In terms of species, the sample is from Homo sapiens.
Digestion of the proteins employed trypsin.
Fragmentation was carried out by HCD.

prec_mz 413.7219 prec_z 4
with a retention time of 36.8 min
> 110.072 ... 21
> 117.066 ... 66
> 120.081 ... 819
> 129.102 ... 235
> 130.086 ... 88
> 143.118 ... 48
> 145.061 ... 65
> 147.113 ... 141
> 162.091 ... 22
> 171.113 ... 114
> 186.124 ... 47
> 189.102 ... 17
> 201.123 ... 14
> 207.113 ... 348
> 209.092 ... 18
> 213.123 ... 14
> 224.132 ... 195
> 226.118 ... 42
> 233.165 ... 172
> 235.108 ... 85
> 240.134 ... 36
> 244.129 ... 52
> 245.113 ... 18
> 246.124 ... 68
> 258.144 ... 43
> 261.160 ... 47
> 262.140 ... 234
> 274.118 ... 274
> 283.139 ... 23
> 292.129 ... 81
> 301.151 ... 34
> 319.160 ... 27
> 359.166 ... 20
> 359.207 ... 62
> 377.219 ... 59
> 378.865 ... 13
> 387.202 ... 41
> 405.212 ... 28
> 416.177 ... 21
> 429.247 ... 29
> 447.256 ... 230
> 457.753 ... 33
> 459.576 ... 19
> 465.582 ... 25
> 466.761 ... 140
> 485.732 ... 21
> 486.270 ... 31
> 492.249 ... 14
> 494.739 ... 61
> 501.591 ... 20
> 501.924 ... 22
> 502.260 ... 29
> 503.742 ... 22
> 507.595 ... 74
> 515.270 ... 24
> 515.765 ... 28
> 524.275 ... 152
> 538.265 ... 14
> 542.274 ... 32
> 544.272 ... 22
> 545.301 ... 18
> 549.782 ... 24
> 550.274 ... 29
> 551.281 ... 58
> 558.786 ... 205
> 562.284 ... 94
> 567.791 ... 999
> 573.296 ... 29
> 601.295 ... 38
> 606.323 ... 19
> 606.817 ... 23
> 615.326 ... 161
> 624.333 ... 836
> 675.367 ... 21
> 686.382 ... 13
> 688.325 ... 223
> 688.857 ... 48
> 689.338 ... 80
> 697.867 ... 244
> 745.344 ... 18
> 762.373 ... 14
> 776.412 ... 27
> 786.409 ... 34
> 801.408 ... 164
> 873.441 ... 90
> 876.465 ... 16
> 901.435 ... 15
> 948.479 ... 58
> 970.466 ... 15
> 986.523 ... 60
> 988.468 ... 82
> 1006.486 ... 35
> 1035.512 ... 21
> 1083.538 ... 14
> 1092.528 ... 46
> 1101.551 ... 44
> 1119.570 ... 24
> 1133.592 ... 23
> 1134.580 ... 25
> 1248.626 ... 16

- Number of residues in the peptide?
  It has 15 residues.

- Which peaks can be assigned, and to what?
  147.11 is y1 | 262.14 is y2 | 447.26 is y4 | 224.13 is y4++ | 562.28 is y5 | 675.37 is y6 | 776.41 is y7 | 466.76 is y8++ | 524.28 is y9++ | 1134.58 is y10 | 567.79 is y10++ | 378.87 is y10+++ | 624.33 is y11++ | 697.87 is y12++ | 465.58 is y12+++ | 171.11 is b2 | 258.14 is b3 | 405.21 is b4 | 876.47 is b8 | 129.10 is y1-H2O | 130.09 is y1-NH3 | 244.13 is y2-H2O | 245.11 is y2-NH3 | 429.25 is y4-H2O | 544.27 is y5-H2O | 457.75 is y8-H2O++ | 515.27 is y9-H2O++ | 515.77 is y9-NH3++ | 558.79 is y10-H2O++ | 615.33 is y11-H2O++ | 688.86 is y12-H2O++ | 240.13 is b3-H2O | 387.20 is b4-H2O | 143.12 is a2 | 377.22 is a4 | 117.07 is internal GS-CO | 145.06 is internal GS | 186.12 is internal GK | 201.12 is internal LS | 207.11 is internal SF-CO | 233.17 is internal FL-CO | 235.11 is internal SF | 261.16 is internal FL | 274.12 is internal GSF-H2O | 292.13 is internal GSF | 301.15 is internal DGK | 359.17 is internal SN[Deamidated]R | 416.18 is internal DGKD | 486.27 is internal N[Deamidated]RTL | 120.08 is imm(F)

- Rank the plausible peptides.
    IGSFLSN[Deamidated]RTLDGKDK 0.99

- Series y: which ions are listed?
  y1, y2, y4, y5, y6, y7, y8, y9, y10, y11 and y12.

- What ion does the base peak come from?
  Peak at m/z 567.791, assigned y10++: the last 10 residues (SNRTLDGKDK), charge 2+.

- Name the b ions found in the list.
  b2, b3, b4 and b8.